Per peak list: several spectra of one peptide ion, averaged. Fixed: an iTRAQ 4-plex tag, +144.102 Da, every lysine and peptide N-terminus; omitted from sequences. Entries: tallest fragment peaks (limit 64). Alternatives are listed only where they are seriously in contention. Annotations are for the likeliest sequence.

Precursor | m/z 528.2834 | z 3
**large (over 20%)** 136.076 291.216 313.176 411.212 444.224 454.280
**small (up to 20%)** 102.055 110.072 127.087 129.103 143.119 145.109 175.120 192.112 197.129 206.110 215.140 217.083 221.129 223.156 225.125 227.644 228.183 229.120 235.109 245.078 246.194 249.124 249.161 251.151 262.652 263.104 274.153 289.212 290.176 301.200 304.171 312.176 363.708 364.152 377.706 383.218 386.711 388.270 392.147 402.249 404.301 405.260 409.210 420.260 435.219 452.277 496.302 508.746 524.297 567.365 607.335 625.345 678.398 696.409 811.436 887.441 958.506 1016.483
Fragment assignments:
- 291.216: y1
- 454.280: y2
- 227.644: y2^2
- 567.365: y3
- 696.409: y4
- 811.436: y5
- 958.506: y6
- 274.153: b1
- 411.212: b2
- 206.110: b2^2
- 524.297: b3
- 262.652: b3^2
- 625.345: b4
- 313.176: b4^2
- 386.711: b5^2
- 887.441: b6
- 444.224: b6^2
- 1016.483: b7
- 508.746: b7^2
- 678.398: y4-H2O
- 607.335: b4-H2O
- 304.171: b4-H2O^2
- 377.706: b5-H2O^2
- 435.219: b6-H2O^2
- 383.218: a2
- 496.302: a3
- 197.129: IT-H2O internal
- 215.140: IT internal
- 217.083: DE-CO internal
- 221.129: TF-CO internal
- 223.156: HI-CO internal
- 235.109: FD-CO internal
- 245.078: DE internal
- 249.124: TF internal
- 251.151: HI internal
- 263.104: FD internal
- 364.152: TFD internal
- 392.147: FDE internal
- 102.055: immonium E
- 110.072: immonium H
- 136.076: immonium Y
- 145.109: intact tag
Leading candidate: EHITFDEIYK
Confidence: near certain
Elemental formula: C68[13C]6H111N15[15N]2O21
Monoisotopic mass: 1581.8282 Da
Intensity explained: 86%
Bond coverage: 9 of 9

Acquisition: The sample comes from Plasmodium falciparum. For these spectra the fragmentation method was HCD.